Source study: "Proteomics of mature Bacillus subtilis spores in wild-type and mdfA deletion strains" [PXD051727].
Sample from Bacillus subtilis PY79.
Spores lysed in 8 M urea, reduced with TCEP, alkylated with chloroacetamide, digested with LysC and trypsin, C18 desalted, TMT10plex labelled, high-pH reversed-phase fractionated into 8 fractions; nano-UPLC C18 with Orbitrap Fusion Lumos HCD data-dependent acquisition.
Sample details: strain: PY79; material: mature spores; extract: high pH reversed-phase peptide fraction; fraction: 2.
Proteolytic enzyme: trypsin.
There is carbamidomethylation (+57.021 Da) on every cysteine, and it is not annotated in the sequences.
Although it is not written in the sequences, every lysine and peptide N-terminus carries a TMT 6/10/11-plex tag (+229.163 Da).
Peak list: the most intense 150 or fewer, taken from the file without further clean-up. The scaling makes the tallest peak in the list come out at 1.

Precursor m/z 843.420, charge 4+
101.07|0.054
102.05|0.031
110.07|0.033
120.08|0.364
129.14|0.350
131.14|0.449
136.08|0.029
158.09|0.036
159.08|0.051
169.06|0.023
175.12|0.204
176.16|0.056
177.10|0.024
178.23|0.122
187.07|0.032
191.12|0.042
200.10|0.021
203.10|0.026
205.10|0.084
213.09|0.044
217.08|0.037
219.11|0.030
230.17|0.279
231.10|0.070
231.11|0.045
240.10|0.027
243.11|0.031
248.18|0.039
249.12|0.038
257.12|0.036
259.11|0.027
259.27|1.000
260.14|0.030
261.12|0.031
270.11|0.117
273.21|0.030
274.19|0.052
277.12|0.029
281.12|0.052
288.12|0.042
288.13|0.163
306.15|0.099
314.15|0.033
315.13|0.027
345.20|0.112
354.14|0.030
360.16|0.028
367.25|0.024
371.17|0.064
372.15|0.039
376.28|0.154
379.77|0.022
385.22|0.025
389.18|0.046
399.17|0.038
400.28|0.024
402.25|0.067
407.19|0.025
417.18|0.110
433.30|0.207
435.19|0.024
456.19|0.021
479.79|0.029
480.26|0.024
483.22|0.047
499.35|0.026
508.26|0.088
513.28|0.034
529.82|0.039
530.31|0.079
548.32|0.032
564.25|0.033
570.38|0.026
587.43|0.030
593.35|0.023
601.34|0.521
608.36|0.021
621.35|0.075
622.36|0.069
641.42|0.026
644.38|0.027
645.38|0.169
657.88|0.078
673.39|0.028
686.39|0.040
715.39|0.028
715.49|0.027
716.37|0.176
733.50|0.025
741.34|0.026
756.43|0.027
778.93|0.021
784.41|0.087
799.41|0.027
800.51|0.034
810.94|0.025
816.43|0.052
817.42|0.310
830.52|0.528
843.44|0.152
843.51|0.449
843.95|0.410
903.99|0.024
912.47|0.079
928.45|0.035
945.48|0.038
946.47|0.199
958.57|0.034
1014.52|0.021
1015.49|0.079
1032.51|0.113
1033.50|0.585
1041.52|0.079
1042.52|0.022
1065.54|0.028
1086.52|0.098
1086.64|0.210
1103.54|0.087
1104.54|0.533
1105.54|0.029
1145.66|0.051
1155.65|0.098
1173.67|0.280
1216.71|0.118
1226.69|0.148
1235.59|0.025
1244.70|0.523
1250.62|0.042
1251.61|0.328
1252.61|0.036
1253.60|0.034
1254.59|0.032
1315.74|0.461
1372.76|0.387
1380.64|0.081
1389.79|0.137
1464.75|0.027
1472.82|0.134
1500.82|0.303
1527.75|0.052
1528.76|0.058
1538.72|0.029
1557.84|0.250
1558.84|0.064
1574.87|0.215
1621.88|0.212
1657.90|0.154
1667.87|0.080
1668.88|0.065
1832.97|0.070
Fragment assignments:
1033.50 → y9
1104.54 → y10
830.52 → b3
1244.70 → b7
601.34 → y5
1315.74 → b8
131.14 → reporter ion
1372.76 → b9
120.08 → Imm-F
129.14 → reporter ion
1251.61 → y11
817.42 → y7
1500.82 → b10
1173.67 → b6
230.17 → whole tag
1557.84 → b11
1086.64 → b5
175.12 → y1
946.47 → y8
716.37 → y6
288.13 → internal FGT-H2O
1226.69 → b7-H2O
1472.82 → a10
1216.71 → a7
270.11 → internal GTE-H2O
306.15 → internal FGT
1086.52 → y10-H2O
1155.65 → b6-H2O
205.10 → internal FG
1380.64 → y12
1667.87 → b12-H2O
1015.49 → y9-H2O
530.31 → y4
231.10 → internal TE
1832.97 → b13
402.25 → y3
1668.88 → b12-H2O iso1
1558.84 → b11 iso1
371.17 → internal GQGQ
101.07 → Imm-Q
274.19 → y2
159.08 → internal SA
213.09 → internal TE-H2O
288.12 → internal GTE
191.12 → internal FA-CO
372.15 → internal QN(deam)Q
249.12 → internal EF-CO
217.08 → internal SE
257.12 → internal QQ
158.09 → y1-NH3
1252.61 → y11 iso1
928.45 → y8-H2O
513.28 → y4-NH3
958.57 → b4
314.15 → internal QGQ
187.07 → internal N(deam)A
102.05 → Imm-E
243.11 → internal GQG
587.43 → b1
219.11 → internal FA
1105.54 → y10 iso1
277.12 → internal EF
1538.72 → y14
479.79 → b4++
315.13 → internal N(deam)AQ
715.49 → b2
799.41 → y7-H2O
259.11 → internal EF-H2O
203.10 → internal TE-CO
385.22 → y3-NH3
177.10 → internal FG-CO
435.19 → internal FGTE
200.10 → internal AQ
Peptide call: KQN(deam)QQSAAGQGQFGTEFASETN(deam)AQQVR, 90%; alternatively KQ(deam)NQQSAAGQGQFGTEFASETN(deam)AQQVR, 10%
The peaks do not settle the modification site.
Modifications: deamidation on N3 and deamidation on N22 | Elemental formula: C136[13C]8H226N40[15N]2O51 | Calculated mass: 3369.6591 Da | Explained intensity: 63% | Backbone bonds with an ion: 24 of 26 | Source protein: Small, acid-soluble spore protein gamma-type (sspE, P07784) | Organism: Bacillus subtilis | Residues the ladder does not order: Q12-F13, G14-T15